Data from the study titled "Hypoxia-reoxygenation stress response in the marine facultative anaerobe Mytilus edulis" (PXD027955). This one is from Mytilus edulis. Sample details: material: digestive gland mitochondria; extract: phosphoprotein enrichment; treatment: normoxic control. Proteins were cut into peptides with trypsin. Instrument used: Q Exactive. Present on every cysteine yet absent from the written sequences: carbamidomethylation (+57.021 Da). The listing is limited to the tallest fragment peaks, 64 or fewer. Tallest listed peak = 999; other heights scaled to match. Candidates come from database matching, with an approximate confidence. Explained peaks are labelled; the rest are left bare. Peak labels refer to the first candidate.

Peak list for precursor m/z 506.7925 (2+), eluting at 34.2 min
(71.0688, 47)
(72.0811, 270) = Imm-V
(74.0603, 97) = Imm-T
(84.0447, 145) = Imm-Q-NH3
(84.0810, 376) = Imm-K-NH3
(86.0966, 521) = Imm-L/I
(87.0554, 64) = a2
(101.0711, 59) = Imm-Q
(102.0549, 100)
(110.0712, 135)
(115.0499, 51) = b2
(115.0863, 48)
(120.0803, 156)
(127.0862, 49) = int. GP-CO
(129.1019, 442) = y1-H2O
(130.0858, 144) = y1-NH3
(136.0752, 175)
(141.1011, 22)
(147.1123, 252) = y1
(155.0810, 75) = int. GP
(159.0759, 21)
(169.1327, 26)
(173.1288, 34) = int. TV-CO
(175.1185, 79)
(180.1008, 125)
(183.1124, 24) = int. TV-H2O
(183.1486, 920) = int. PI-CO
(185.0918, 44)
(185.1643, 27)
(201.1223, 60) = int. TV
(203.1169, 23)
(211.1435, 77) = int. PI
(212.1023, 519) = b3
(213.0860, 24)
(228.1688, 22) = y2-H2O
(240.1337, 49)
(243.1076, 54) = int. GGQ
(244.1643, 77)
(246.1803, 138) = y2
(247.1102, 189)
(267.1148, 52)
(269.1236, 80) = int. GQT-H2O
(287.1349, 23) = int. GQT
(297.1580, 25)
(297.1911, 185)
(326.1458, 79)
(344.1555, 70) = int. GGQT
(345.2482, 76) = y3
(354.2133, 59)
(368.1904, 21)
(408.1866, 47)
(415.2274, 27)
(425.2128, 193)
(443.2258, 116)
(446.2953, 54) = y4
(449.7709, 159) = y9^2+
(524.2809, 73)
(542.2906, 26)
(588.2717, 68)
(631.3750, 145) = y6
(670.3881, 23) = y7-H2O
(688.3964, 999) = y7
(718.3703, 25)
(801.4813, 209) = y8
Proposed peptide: GGPIGGQTVVK, probability 99%
Modifications: none; Error: -0.8 ppm; Backbone bonds with an ion: 8 of 10; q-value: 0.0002; Protein match: SURF1-like protein (MEDL_15462, A0A8S3QVN2); Position in protein: 229-239; Species: Mytilus edulis; Precursor neutral mass: 1011.570 Da; Residues whose order the peaks leave open: G6-Q7